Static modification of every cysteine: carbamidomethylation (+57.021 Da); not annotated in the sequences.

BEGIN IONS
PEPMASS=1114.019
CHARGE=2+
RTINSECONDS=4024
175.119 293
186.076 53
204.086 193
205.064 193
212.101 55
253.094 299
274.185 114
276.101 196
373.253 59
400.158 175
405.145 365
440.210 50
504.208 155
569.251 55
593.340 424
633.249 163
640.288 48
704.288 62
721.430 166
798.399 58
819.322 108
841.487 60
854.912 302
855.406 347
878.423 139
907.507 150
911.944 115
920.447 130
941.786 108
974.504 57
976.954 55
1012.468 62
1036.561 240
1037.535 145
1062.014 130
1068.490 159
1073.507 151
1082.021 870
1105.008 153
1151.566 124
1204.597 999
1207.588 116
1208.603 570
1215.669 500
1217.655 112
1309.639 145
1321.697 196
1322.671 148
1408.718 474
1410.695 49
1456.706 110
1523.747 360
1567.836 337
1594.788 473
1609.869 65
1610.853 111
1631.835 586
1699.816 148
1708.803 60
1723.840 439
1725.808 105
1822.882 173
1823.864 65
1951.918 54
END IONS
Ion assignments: 175.119: y1, 205.064: b2, 212.101: b3-CH4SO, 274.185: y2, 276.101: b3, 373.253: y3, 405.145: b4, 440.210: b5-CH4SO, 504.208: b5, 569.251: b6-CH4SO, 593.340: y5, 633.249: b6, 640.288: b7-CH4SO, 704.288: b7, 721.430: y6, 819.322: b8, 907.507: y7, 911.944: y16++, 1036.561: y8, 1082.021: precursor-CH4SO++, 1105.008: precursor-H2O++, 1151.566: y9, 1208.603: y10, 1321.697: y11, 1408.718: y12, 1523.747: y13, 1594.788: y14, 1723.840: y15, 1822.882: y16, 1951.918: y17
Peptide: M[Oxidation]GAEVEADSLGDEWKGYVVR
Estimated probability: 0.99
Competing matches: none
Molecular formula: C96H147N25O34S
Calculated mass: 2226.0263 Da
Bond coverage: 17 of 19
Taxon: Nasonia vitripennis

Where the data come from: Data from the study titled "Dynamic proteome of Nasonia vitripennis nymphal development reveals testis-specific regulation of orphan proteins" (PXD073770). The material is from Nasonia vitripennis. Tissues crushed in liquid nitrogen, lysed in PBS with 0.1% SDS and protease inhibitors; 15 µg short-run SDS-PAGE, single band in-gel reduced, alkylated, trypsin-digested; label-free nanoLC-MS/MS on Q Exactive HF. Proteolysis: trypsin. What were the spectra measured on? Q Exactive HF.